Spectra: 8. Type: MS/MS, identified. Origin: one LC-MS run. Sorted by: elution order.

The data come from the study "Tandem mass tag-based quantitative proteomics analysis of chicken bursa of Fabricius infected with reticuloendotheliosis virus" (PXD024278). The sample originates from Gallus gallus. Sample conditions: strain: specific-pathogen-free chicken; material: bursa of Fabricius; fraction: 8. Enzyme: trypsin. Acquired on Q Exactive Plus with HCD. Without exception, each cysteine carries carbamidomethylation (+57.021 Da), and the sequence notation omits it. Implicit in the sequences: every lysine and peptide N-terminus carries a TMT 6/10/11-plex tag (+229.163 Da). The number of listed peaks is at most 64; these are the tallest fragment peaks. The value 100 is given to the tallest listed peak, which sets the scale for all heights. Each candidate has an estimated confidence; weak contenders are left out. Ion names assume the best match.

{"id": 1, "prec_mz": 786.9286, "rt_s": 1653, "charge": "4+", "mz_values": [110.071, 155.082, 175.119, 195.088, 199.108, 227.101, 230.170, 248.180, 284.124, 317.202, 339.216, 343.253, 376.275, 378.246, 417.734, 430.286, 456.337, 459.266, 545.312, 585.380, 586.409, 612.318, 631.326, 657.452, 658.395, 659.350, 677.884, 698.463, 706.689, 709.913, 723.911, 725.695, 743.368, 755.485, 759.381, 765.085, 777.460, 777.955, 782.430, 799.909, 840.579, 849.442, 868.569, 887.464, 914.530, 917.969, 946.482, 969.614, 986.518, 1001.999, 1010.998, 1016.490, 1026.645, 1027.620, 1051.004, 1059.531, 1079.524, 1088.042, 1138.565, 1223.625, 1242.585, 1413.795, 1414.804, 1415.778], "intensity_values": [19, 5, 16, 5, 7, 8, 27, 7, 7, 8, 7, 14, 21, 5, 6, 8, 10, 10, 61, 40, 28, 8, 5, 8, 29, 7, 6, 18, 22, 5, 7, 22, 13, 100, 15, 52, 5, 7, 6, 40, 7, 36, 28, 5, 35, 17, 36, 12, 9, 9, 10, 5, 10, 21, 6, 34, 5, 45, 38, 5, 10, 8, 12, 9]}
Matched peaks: [(175.119, "y1+ +R"), (459.266, "y4+ +AVN"), (659.350, "y6+ +AE"), (887.464, "y8+ +VE"), (1016.490, "y9+ +E"), (1242.585, "y11+ +PE"), (743.368, "y13++ +SR"), (799.909, "y14++ +L"), (849.442, "y15++ +V"), (917.969, "y16++ +H"), (612.318, "y16+++"), (946.482, "y17++ +G"), (631.326, "y17+++"), (1010.998, "y18++ +E"), (1059.531, "y19++ +P"), (706.689, "y19+++"), (1088.042, "y20++ +G"), (725.695, "y20+++"), (1138.565, "y21++ +T"), (759.381, "y21+++"), (1223.625, "y23++ +GI"), (343.253, "b1+ +I"), (456.337, "b2+ +L"), (585.380, "b3+ +E"), (698.463, "b4+ +L"), (755.485, "b5+ +G"), (868.569, "b6+ +I"), (969.614, "b7+ +T"), (1026.645, "b8+ +G"), (723.911, "b12++"), (1001.999, "y18-H2O++"), (1079.524, "y20-NH3++"), (840.579, "a6+"), (155.082, "int GP"), (195.088, "int GH"), (199.108, "int PE-CO"), (227.101, "int PE"), (284.124, "int GPE"), (110.071, "imm H"), (230.170, "whole tag")]
ID: ILELGITGPEGHVLSRPEEVEAEAVNR selected as M+1 99%

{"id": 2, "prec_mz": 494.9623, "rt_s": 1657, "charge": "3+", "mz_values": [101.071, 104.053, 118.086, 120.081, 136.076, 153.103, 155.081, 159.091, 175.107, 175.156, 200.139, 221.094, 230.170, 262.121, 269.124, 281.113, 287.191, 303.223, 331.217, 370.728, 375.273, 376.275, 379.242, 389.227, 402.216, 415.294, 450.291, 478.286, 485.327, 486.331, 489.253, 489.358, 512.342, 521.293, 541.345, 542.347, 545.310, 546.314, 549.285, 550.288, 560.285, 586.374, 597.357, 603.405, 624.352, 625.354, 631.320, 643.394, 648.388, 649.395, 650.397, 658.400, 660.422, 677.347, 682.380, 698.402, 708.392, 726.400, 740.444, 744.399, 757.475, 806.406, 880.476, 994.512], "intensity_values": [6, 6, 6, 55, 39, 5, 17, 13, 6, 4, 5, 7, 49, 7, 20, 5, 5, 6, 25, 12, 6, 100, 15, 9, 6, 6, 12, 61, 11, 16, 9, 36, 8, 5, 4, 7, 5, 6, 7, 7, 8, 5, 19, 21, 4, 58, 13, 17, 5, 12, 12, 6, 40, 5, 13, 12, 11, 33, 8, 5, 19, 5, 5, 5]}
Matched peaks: [(376.275, "y1+ +K"), (489.358, "y2+ +L"), (603.405, "y3+ +N"), (660.422, "y4+ +G"), (757.475, "y5+ +P"), (379.242, "y5++"), (331.217, "b1+ +T"), (478.286, "b2+ +F"), (625.354, "b3+ +F"), (726.400, "b4+ +T"), (880.476, "b6+ +PG"), (994.512, "b7+ +N"), (586.374, "y3-NH3+"), (643.394, "y4-NH3+"), (740.444, "y5-NH3+"), (370.728, "y5-NH3++"), (708.392, "b4-H2O+"), (303.223, "a1+"), (450.291, "a2+"), (597.357, "a3+"), (698.402, "a4+"), (155.081, "int PG"), (269.124, "int PGN"), (120.081, "imm F"), (230.170, "whole tag")]
ID: TFFTPGNLK 99%

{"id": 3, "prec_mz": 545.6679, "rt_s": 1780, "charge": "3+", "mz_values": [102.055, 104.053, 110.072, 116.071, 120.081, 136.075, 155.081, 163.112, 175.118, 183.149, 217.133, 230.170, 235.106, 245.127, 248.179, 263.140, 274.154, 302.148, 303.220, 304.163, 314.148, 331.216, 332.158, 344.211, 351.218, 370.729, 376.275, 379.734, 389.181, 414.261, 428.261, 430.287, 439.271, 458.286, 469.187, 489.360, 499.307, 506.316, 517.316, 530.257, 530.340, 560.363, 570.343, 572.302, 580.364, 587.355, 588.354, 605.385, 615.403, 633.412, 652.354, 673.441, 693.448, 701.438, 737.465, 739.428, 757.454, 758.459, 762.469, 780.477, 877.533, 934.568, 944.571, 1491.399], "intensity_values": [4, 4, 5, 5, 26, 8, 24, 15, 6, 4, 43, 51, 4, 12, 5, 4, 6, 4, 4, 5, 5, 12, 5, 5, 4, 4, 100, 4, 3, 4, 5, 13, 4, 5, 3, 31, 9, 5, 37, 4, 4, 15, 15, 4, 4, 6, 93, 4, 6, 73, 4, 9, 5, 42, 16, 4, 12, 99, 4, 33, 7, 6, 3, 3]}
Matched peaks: [(376.275, "y1+ +K"), (489.360, "y2+ +L"), (633.412, "y4+ +SG"), (780.477, "y5+ +F"), (877.533, "y6+ +P"), (439.271, "y6++"), (331.216, "b1+ +T"), (430.287, "b2+ +V"), (517.316, "b3+ +S"), (588.354, "b4+ +A"), (701.438, "b5+ +L"), (758.459, "b6+ +G"), (615.403, "y4-H2O+"), (762.469, "y5-H2O+"), (499.307, "b3-H2O+"), (570.343, "b4-H2O+"), (303.220, "a1+"), (560.363, "a4+"), (673.441, "a5+"), (155.081, "int GP"), (217.133, "int PF-CO"), (235.106, "int FS"), (245.127, "int PF"), (302.148, "int GPF"), (314.148, "int PFS-H2O"), (332.158, "int PFS"), (389.181, "int GPFS"), (120.081, "imm F"), (230.170, "whole tag")]
ID: TVSALGPFSGLK 99%

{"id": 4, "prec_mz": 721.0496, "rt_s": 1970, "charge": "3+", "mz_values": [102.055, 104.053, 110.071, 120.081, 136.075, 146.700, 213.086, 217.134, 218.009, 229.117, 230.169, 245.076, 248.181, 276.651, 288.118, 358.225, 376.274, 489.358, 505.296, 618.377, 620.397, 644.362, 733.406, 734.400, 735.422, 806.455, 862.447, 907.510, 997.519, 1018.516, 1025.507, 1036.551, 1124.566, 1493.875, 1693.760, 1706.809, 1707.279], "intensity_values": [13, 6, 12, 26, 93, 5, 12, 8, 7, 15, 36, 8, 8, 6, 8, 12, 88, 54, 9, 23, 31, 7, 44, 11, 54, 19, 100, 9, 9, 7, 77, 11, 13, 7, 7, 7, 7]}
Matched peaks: [(376.274, "y1+ +K"), (489.358, "y2+ +L"), (620.397, "y3+ +M"), (735.422, "y4+ +D"), (806.455, "y5+ +A"), (907.510, "y6+ +T"), (1036.551, "y7+ +E"), (358.225, "b1+ +Q"), (505.296, "b2+ +F"), (618.377, "b3+ +I"), (733.406, "b4+ +D"), (862.447, "b5+ +E"), (1025.507, "b6+ +Y"), (1124.566, "b7+ +V"), (997.519, "a6+"), (229.117, "int ID"), (245.076, "int DE"), (288.118, "int TAD"), (102.055, "imm E"), (104.053, "imm M"), (120.081, "imm F"), (136.075, "imm Y"), (230.169, "whole tag")]
ID: QFIDEYVETADMLK selected as M+1 99%

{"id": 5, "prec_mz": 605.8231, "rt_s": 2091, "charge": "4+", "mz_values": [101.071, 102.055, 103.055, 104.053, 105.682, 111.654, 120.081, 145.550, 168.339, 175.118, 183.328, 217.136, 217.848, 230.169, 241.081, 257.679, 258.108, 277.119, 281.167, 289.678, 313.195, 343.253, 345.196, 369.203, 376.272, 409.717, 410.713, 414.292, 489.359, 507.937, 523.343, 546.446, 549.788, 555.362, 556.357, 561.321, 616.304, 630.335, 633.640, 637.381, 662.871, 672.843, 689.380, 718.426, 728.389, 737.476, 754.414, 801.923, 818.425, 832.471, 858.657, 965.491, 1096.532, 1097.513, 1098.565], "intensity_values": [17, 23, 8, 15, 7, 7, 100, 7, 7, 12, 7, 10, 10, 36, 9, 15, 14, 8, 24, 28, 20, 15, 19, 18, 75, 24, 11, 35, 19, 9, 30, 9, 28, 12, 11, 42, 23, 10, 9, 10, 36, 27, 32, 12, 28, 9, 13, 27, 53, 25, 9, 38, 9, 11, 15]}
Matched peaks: [(376.272, "y1+ +K"), (523.343, "y2+ +F"), (637.381, "y3+ +N"), (1098.565, "y8+"), (549.788, "y8++"), (662.871, "y10++ +IL"), (728.389, "y11++ +M"), (801.923, "y12++ +F"), (343.253, "b1+ +L"), (414.292, "b2+ +A"), (561.321, "b3+ +M[Oxidation]"), (689.380, "b4+ +Q"), (818.425, "b5+ +E"), (965.491, "b6+ +F"), (1096.532, "b7+ +M"), (258.108, "int QE"), (277.119, "int EF"), (101.071, "imm Q"), (102.055, "imm E"), (104.053, "imm M"), (120.081, "imm F"), (230.169, "whole tag")]
ID: LAM[Oxidation]QEFMILPVGADNFK with a sodium ion in place of a proton (+21.982 Da) (unlocalised) 90%

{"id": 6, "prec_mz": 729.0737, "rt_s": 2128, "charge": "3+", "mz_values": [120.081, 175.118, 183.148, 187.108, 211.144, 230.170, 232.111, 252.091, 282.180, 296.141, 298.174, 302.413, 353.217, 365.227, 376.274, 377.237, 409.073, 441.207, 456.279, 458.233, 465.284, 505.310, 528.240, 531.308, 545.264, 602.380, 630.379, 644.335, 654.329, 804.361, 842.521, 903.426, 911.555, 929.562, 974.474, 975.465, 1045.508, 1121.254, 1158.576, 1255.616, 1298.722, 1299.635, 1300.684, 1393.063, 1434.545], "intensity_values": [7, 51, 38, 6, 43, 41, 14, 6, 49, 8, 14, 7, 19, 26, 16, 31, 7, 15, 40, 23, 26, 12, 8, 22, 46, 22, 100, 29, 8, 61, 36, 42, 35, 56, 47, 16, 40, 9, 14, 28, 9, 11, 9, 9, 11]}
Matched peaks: [(175.118, "y1+ +R"), (458.233, "y4+ +PAD"), (545.264, "y5+ +S"), (644.335, "y6+ +V"), (804.361, "y7+ +C"), (903.426, "y8+ +V"), (974.474, "y9+ +A"), (1045.508, "y10+ +A"), (1158.576, "y11+ +L"), (377.237, "b1+ +F"), (531.308, "b3+ +PG"), (630.379, "b4+ +V"), (842.521, "b6+ +VL"), (929.562, "b7+ +S"), (441.207, "y4-NH3+"), (528.240, "y5-NH3+"), (456.279, "b2-H2O+"), (911.555, "b7-H2O+"), (602.380, "a4+"), (183.148, "int PL-CO"), (187.108, "int VS"), (211.144, "int PL"), (282.180, "int PLA"), (298.174, "int LSP"), (353.217, "int PGVV"), (120.081, "imm F"), (230.170, "whole tag")]
ID: FPGVVLSPLAAVCVSPADR selected as M+1 99%

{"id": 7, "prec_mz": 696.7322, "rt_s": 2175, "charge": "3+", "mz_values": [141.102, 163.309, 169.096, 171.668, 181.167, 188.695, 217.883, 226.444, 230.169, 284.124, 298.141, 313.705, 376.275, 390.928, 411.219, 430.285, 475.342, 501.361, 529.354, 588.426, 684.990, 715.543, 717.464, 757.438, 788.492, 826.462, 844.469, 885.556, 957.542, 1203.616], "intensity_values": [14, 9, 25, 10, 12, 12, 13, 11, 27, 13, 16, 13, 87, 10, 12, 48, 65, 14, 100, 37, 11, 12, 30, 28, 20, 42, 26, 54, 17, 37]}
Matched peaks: [(376.275, "y1+ +K"), (475.342, "y2+ +V"), (588.426, "y3+ +L"), (717.464, "y4+ +E"), (788.492, "y5+ +A"), (885.556, "y6+ +P"), (430.285, "b2+ +SI"), (529.354, "b3+ +V"), (757.438, "b5+ +PM"), (844.469, "b6+ +S"), (957.542, "b7+ +L"), (1203.616, "b9+ +MD"), (826.462, "b6-H2O+"), (501.361, "a3+"), (141.102, "int PA-CO"), (169.096, "int PA"), (284.124, "int DPA"), (298.141, "int PAE"), (411.219, "int PAEL"), (230.169, "whole tag")]
ID: SIVPMSLMDPAELVK 99%

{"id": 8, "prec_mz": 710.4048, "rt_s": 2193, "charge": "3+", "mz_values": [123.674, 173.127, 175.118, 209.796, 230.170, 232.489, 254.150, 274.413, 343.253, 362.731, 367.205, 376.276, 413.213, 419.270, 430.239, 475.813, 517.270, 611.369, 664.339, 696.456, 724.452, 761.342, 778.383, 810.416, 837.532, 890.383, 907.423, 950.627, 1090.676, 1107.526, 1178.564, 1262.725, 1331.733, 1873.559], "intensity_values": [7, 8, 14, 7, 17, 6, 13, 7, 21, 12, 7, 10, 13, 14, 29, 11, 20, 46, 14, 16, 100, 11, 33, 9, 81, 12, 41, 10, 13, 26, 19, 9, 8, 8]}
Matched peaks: [(175.118, "y1+ +R"), (430.239, "y4+ +PAS"), (517.270, "y5+ +S"), (664.339, "y6+ +F"), (778.383, "y7+ +N"), (907.423, "y8+ +E"), (343.253, "b1+ +L"), (611.369, "b4+ +PNG"), (724.452, "b5+ +L"), (837.532, "b6+ +I"), (950.627, "b7+ +I"), (413.213, "y4-NH3+"), (1090.676, "b9-H2O+"), (696.456, "a5+"), (230.170, "whole tag")]
ID: LPNGLIIASLENFSPASR selected as M+1 99%